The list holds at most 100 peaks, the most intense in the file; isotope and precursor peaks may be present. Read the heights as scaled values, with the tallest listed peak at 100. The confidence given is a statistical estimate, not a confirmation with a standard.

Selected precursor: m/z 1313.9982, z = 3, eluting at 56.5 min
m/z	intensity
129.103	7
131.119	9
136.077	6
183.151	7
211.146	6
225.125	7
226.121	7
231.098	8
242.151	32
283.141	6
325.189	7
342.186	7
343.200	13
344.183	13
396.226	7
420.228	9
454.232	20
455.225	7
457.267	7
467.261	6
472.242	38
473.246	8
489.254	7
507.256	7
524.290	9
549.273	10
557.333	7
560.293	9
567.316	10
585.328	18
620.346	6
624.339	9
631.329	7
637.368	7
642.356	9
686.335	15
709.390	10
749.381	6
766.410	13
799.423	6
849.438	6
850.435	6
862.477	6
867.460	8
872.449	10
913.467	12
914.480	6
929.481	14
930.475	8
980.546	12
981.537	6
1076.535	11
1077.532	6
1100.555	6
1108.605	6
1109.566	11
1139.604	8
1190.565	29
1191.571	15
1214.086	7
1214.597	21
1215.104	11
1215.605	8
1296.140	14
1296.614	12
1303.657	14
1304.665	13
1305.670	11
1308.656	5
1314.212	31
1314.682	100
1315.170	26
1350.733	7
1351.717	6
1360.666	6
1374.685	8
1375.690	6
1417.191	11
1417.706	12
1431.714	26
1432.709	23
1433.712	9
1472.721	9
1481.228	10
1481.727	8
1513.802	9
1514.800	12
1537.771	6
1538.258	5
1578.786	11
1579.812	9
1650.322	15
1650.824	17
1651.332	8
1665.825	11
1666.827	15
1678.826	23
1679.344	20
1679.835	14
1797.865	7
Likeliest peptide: LQTEIGPQLQLEYPIMFAAMSFGAINYNLHEAMAK (0.99)
Modified residues: none
Theoretical neutral mass: 3938.9409 Da
Mass error: +8.1 ppm
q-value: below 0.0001
From protein: glutamate synthase (NADPH) (DVU_1823, Q72B16)
Precursor neutral mass: 3938.973 Da
Order not shown by the fragments: L1-Q2, P7-Q8, L11-E12, P14-M20, A32-K35
Fragment ions:
420.228	y4
549.273	y5
686.335	y6
799.423	y7
913.467	y8
1076.535	y9
1190.565	y10
1303.657	y11
1374.685	y12
1431.714	y13
1578.786	y14
1665.825	y15
1214.086	y22(2+)
242.151	b2
343.200	b3
472.242	b4
585.328	b5
642.356	b6
867.460	b8
980.546	b9
1108.605	b10
1350.733	b12
1513.802	b13
129.103	y1-H2O
225.125	b2-NH3
325.189	b3-H2O
454.232	b4-H2O
455.225	b4-NH3
567.316	b5-H2O
624.339	b6-H2O
849.438	b8-H2O
557.333	a5
183.151	int PI-CO
211.146	int PI
226.121	int PQ
231.098	int TE
283.141	int GPQ
342.186	int PIM
344.183	int TEI
396.226	int IGPQ
467.261	int PQLQ
489.254	int PIMF
560.293	int PIMFA
631.329	int PIMFAA
709.390	int PQLQLE
136.077	imm(Y)
473.246	b4 isotope
850.435	b8-H2O isotope
1077.532	y9 isotope
1191.571	y10 isotope
1304.665	y11 isotope
1305.670	y11 2nd isotope
1375.690	y12 isotope
1432.709	y13 isotope
1433.712	y13 2nd isotope
1514.800	b13 isotope
1666.827	y15 isotope

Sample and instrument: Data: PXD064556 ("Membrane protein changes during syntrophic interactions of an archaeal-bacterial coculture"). Species in the dataset: Nitratidesulfovibrio vulgaris str. Hildenborough and Methanococcus maripaludis S2. Experimental condition: material: whole cells; medium: CCMA medium, anaerobic, 37 °C; time: stationary phase. Proteolysis: trypsin. MS instrument: Orbitrap Exploris 480 | fragmentation: HCD.